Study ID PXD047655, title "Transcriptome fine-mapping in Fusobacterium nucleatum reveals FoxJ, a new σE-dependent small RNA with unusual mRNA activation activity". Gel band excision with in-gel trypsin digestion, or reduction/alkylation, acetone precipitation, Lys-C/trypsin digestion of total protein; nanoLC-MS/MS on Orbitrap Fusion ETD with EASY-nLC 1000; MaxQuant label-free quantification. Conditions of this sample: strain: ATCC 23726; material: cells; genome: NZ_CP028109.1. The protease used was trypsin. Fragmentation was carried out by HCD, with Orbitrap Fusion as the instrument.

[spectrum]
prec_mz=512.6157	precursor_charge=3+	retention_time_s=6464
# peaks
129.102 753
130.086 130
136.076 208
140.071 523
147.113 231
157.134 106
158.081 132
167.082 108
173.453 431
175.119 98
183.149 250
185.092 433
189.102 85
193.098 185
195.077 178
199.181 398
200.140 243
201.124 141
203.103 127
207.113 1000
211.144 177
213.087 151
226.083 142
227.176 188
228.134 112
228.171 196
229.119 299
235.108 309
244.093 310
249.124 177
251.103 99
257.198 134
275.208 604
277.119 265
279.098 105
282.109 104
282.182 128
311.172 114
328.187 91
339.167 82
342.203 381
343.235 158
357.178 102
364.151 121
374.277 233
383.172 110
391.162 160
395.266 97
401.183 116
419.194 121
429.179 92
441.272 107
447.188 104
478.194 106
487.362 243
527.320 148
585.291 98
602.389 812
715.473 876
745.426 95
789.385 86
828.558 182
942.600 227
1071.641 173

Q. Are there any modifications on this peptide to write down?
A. No modifications to list.

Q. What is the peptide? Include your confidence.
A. ETSFENIIDLVKK
Confidence: very strong

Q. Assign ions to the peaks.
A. y1 at 147.113 | y2 at 275.208 | y3 at 374.277 | y4 at 487.362 | y5 at 602.389 | y6 at 715.473 | y7 at 828.558 | y8 at 942.600 | y9 at 1071.641 | y1-18 at 129.102 | y1-17 at 130.086 | y2-18 at 257.198 | y9-18^2+ at 527.320 | b2-18 at 213.087 | b4-18 at 447.188 | a2 at 203.103 | int. DLV at 328.187 | int. ENI-18 at 339.167 | int. IID at 342.203 | int. ENI at 357.178 | int. SFE at 364.151 | int. FEN at 391.162 | int. IDLV at 441.272 | int. SFEN at 478.194

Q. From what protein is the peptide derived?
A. Histidine racemase (hisR, D5RFM4), residues 157 to 169.